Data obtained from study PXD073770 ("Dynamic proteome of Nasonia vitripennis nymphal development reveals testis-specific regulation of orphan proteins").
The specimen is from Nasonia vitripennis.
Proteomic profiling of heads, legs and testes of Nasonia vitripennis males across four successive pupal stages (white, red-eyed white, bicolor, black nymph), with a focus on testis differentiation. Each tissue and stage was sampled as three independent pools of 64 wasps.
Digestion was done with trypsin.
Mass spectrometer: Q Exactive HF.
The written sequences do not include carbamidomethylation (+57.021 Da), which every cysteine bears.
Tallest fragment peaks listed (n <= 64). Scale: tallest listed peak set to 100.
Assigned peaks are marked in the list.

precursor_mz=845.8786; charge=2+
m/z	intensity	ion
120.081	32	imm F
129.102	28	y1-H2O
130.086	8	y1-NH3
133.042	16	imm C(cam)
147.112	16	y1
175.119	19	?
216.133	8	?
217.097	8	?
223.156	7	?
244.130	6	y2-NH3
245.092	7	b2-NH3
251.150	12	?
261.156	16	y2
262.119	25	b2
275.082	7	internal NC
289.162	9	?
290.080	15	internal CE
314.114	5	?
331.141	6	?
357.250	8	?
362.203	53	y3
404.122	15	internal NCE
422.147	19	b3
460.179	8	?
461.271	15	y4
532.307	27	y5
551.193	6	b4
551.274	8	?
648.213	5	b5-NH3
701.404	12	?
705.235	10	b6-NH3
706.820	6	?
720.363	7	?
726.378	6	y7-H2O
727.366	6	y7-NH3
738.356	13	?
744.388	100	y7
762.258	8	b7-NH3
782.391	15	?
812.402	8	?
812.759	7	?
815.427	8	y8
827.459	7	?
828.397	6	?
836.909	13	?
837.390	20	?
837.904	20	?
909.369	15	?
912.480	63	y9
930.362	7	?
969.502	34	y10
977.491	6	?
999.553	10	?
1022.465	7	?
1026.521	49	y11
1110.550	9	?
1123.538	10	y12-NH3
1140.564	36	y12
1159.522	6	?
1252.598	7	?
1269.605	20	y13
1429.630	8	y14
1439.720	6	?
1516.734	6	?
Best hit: FNCENGGPAPDAVTNK
Confidence: high, 99%
Not ruled out: none in contention
Mods: only the fixed ones
Theoretical neutral mass: 1689.7417 Da
Backbone bonds with an ion: 13 of 15
Species: Nasonia vitripennis
Measured neutral mass: 1689.743 Da
Order taken from the database: F1-N2, P10-D11